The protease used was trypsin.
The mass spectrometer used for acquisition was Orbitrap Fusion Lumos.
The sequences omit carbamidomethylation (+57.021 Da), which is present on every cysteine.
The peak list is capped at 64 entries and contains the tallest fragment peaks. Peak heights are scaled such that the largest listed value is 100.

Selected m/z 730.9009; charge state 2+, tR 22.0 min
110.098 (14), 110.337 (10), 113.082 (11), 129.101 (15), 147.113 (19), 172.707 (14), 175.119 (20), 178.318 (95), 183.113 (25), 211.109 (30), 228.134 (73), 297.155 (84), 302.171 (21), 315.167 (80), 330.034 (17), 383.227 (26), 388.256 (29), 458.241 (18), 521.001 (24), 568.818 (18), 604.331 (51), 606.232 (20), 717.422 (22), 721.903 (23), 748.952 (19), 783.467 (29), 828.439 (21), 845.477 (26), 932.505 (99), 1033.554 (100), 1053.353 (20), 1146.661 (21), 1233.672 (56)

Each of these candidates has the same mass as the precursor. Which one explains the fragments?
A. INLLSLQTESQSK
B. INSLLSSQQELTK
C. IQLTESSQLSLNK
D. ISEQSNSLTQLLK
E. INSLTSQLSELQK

Selected: E, INSLTSQLSELQK. Matching b and y ions: 3 for A, 5 for B, 1 for C, 1 for D and 10 for E.

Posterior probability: 99%
Matched peaks: [(1033.554, "y9"), (932.505, "y8"), (297.155, "b3-H2O"), (315.167, "b3"), (228.134, "b2"), (1233.672, "y11"), (604.331, "y5"), (211.109, "b2-NH3"), (388.256, "y3"), (845.477, "y7"), (721.903, "p-H2O²⁺"), (717.422, "y6"), (302.171, "int SLT"), (147.113, "y1"), (458.241, "y8-NH3²⁺"), (129.101, "y1-H2O")]